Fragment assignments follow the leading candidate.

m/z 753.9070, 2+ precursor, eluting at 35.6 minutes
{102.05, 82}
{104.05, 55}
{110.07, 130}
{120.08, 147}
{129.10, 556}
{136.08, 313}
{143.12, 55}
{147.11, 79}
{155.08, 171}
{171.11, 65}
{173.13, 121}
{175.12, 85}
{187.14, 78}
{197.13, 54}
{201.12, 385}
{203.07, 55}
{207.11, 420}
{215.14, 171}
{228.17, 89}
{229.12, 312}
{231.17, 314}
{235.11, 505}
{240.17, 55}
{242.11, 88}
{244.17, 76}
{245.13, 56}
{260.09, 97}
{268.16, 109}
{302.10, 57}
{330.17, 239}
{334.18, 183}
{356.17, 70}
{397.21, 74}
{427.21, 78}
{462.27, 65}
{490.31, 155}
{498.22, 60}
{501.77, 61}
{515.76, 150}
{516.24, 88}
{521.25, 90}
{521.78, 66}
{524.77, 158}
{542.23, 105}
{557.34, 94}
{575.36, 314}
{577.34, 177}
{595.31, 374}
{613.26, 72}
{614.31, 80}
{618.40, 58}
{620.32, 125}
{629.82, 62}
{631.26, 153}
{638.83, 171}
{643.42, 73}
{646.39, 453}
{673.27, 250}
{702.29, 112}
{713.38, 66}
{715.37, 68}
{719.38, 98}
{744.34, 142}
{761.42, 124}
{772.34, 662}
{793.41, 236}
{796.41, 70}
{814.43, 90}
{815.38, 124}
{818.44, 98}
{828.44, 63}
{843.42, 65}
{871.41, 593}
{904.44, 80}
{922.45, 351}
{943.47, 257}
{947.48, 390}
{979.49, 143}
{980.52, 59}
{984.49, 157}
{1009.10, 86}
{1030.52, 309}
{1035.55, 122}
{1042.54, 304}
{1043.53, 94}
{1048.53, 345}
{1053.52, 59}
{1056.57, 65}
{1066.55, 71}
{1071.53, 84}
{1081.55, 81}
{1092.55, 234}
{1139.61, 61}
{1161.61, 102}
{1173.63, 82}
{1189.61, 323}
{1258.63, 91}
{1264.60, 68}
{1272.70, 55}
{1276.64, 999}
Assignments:
  1276.64 b12
  235.11 b2
  646.39 b6
  207.11 a2
  947.48 b9
  1048.53 b10
  231.17 y2
  575.36 b5
  136.08 immonium Y
  1030.52 b10-H2O
  330.17 int(TLD)
  334.18 b3
  638.83 b12++
  524.77 b10++
  515.76 b10-H2O++
  761.42 b7
  1161.61 b11
  818.44 b8
  557.34 b5-H2O
  1258.63 b12-H2O
  1173.63 y11
  102.05 immonium E
  462.27 b4
  629.82 b12-H2O++
  618.40 a6
  302.10 int(N(deam)GE)
  1272.70 y12
Candidate peptides:
* AYVKLAN(deam)GETLDLV - almost certain, 99%
Elemental formula: C68H111N15O23; Error: +1.1 ppm; Bond coverage: 11 of 13; Source protein: Large ribosomal subunit protein uL23 (rplW, B2UMT8); Species: Akkermansia muciniphila; Precursor neutral mass: 1505.799 Da

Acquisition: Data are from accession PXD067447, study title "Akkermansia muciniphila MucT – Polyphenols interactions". Organism(s): Akkermansia muciniphila ATCC BAA-835. Experimental condition: strain: MucT (ATCC BAA-835); material: cells; medium: basal medium; treatment: vehicle control; time: 21 h. Peptides were produced with trypsin as the protease. Instrument: Orbitrap Exploris 480; fragmentation: HCD.